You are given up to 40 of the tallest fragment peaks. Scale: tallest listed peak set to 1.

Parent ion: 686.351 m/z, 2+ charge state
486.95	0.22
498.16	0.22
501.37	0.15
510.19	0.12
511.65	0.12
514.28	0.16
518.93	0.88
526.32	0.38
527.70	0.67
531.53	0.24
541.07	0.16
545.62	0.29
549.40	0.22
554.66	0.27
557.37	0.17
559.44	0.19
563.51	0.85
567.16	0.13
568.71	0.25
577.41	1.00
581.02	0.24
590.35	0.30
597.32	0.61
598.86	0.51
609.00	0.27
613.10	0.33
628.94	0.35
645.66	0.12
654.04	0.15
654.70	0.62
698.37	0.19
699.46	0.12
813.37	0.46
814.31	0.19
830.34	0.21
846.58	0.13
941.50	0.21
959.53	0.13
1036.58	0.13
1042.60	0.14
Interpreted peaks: 559.44 -> y(5), 846.58 -> y(8), 959.53 -> y(9), 526.32 -> b(4), 597.32 -> b(5), 698.37 -> b(6), 813.37 -> b(7), 941.50 -> b(8), 577.41 -> b(10)^2, 613.10 -> b(11)^2, 1036.58 -> b(9)-H2O, 814.31 -> b(7)+i
Peptide: HQM(ox)IATDKLVAE
Conf.: very strong
Backbone bonds with an ion: 8 of 11
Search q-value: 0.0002
Protein's organism: Schizosaccharomyces pombe
Neutral mass: 1370.687 Da
Order taken from the database: H1-M3, L9-V10

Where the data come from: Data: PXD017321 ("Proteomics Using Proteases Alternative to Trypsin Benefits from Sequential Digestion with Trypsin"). Material from Schizosaccharomyces pombe OY26 was analysed. Experimental condition: strain: oy26; material: whole cell lysate; extract: in-gel digest with GluC. The protein sample was treated with Glu-C for digestion. The mass spectrometer used was LTQ Orbitrap Elite, with CID as the fragmentation method. Fragment m/z values are accurate only to about 0.5.